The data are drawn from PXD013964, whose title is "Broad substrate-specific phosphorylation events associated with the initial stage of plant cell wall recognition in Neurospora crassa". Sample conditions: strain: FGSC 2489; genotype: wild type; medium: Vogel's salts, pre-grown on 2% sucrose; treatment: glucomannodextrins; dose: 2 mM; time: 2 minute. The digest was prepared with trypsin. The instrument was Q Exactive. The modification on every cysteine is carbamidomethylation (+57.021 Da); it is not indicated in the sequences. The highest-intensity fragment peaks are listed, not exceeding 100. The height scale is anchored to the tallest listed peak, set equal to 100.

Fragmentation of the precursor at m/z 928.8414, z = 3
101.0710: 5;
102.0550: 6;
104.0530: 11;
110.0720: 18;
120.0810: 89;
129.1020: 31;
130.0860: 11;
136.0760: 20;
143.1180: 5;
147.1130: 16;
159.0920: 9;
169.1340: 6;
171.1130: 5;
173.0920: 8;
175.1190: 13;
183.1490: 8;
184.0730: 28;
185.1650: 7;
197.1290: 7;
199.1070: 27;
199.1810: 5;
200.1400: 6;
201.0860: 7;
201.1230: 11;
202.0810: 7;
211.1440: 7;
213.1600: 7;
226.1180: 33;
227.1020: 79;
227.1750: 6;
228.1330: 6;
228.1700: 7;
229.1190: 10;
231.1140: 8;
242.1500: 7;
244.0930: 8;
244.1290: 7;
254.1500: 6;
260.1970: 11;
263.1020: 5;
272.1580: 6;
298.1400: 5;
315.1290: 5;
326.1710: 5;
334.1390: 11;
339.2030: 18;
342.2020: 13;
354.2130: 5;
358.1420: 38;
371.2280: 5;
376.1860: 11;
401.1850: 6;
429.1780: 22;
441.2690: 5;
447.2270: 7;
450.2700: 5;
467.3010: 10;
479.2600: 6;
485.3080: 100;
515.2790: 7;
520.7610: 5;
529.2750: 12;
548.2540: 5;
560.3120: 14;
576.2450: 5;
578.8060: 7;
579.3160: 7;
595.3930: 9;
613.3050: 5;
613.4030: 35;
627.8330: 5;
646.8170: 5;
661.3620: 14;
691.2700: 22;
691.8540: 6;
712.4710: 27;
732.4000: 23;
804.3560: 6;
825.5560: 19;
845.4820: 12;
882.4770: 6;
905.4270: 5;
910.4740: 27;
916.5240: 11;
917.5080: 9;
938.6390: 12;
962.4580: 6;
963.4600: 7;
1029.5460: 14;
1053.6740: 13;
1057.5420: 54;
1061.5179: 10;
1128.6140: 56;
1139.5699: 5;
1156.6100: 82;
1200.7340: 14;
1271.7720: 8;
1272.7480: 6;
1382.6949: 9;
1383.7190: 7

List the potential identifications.
- NSTGPRPSLFVPEMAFDLLVKPQIK (very high)

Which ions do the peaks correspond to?
101.07 = immonium Q | 102.06 = immonium E | 104.05 = immonium M | 120.08 = immonium F | 129.10 = y1-H2O | 130.09 = y1-NH3 | 147.11 = y1 | 169.13 = internal VP-CO | 184.07 = b2-H2O | 185.17 = internal LV-CO | 197.13 = internal VP | 199.11 = internal PE-CO | 199.18 = internal LL-CO | 201.12 = internal SL | 202.08 = b2 | 213.16 = internal LV | 226.12 = internal PQ | 227.10 = internal PE | 227.18 = internal LL | 228.17 = internal VK | 229.12 = internal DL | 242.15 = internal QI | 260.20 = y2 | 263.10 = internal FD | 326.17 = internal VPE | 334.14 = internal AFD | 339.20 = internal PQI | 342.20 = internal DLL | 354.21 = internal KPQ | 358.14 = internal PEM | 371.23 = y3-NH3 | 376.19 = internal FDL | 429.18 = internal PEMA | 441.27 = internal DLLV | 447.23 = b9-NH3(2+) | 467.30 = y4-H2O | 485.31 = y4 | 520.76 = b10-NH3(2+) | 529.28 = b10(2+) | 576.25 = internal PEMAF | 578.81 = b11(2+) | 613.31 = b6 | 613.40 = y5 | 691.85 = b13(2+) | 712.47 = y6 | 825.56 = y7 | 882.48 = a9 | 910.47 = b9 | 938.64 = y8 | 1029.55 = a10 | 1053.67 = y9 | 1057.54 = b10 | 1128.61 = a11 | 1156.61 = b11 | 1200.73 = y10 | 1271.77 = y11 | 1382.69 = b13

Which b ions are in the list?
b2, b6, b9, b10, b11 and b13.

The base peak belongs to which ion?
The signal at m/z 485.3080 is annotated y4: the last 4 residues (PQIK), charge 1+.

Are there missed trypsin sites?
There are none.

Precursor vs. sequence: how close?
m/z (calc) = 928.8421; error = -0.7 ppm.